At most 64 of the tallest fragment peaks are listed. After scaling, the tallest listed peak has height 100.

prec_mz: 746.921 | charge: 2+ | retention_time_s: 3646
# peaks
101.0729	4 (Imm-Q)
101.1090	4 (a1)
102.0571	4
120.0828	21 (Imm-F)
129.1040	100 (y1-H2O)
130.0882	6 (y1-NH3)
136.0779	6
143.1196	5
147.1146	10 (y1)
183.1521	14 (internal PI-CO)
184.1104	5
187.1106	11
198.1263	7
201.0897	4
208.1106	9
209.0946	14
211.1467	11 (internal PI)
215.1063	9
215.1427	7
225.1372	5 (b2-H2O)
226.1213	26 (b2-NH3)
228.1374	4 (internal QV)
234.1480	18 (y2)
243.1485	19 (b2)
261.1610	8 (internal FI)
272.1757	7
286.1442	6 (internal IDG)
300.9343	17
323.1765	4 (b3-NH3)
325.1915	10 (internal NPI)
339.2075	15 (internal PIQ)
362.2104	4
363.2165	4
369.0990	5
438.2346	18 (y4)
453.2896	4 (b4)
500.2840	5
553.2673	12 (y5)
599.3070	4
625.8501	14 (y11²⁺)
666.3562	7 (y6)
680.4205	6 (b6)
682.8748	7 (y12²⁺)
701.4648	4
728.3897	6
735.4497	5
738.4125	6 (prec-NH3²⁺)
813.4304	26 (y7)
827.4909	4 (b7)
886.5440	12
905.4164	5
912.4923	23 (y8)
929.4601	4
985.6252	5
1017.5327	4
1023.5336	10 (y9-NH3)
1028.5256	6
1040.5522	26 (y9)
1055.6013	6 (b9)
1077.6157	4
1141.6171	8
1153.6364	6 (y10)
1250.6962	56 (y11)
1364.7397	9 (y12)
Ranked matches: {"KNPIQVFIDGFSK": 0.99}
Theoretical neutral mass: 1491.8086 Da | Explained intensity: 73% | Cleavages seen: 11 of 12 | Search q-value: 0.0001 | Protein: Diadenylate cyclase (cdaA, A0AAW9K5A5) | Taxon: Carnobacterium maltaromaticum | Order not shown by the fragments: G10-F11

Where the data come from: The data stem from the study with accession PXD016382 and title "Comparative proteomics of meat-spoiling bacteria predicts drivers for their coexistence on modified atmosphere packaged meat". Protein cleavage by trypsin. Instrument: Q Exactive HF-X; fragmentation: HCD.